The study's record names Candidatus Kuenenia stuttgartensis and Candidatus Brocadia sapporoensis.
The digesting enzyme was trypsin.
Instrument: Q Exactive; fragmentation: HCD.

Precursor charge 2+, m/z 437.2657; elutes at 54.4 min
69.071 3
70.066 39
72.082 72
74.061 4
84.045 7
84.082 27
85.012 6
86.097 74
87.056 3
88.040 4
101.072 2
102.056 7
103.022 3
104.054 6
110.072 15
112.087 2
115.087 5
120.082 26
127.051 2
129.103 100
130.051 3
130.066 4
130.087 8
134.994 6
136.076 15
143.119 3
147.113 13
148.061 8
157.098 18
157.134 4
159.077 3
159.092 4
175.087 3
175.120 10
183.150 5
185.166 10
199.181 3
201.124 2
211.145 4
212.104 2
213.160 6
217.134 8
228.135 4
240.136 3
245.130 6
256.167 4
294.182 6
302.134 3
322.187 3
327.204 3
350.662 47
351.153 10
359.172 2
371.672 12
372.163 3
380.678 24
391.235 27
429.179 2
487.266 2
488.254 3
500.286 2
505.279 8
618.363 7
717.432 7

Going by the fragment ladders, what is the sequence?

Precursor record: m/z 437.2657 | charge 2+ | neutral mass 872.517 Da.

y ladder from the C-terminus, baseline water + proton = 19.018:
y1 147.113: +128.095 = K
y2 294.182: +147.069 = F
y3 391.235: +97.053 = P
y4 505.279: +114.044 = N
y5 618.363: +113.084 = L/I
y6 717.432: +99.069 = V
Beyond the last y ion, up to the whole peptide (MH+): 156.09 = a gap that fits R, or G + V (order open)

b series, N-terminal end first, starting from the mass of a proton (1.007):
b 157.098: +156.091 = a gap that fits R, or G + V (order open)
b 256.167: +99.069 = V

These singly charged ions give only part of the sequence: (156.091 Da)VLNPFK. L is written for L/I.

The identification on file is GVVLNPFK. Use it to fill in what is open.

156.091 = GV (calculated 156.090)
Whole peptide: calculated 872.512 Da, measured 872.517.

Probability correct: 99%
Peak assignments: 129.103 [a2], 86.097 [immonium L/I], 72.082 [immonium V], 70.066 [immonium P], 84.082 [immonium K-NH3], 391.235 [y3], 120.082 [immonium F], 157.098 [b2], 147.113 [y1], 185.166 [internal VL-CO], 130.087 [y1-NH3], 505.279 [y4], 217.134 [internal PF-CO], 618.363 [y5], 717.432 [y6], 294.182 [y2], 213.160 [internal VL], 245.130 [internal PF], 228.135 [internal LN], 256.167 [b3], 488.254 [y4-NH3], 327.204 [internal VLN], 87.056 [immonium N], 359.172 [internal NPF], 212.104 [internal NP], 487.266 [y4-H2O]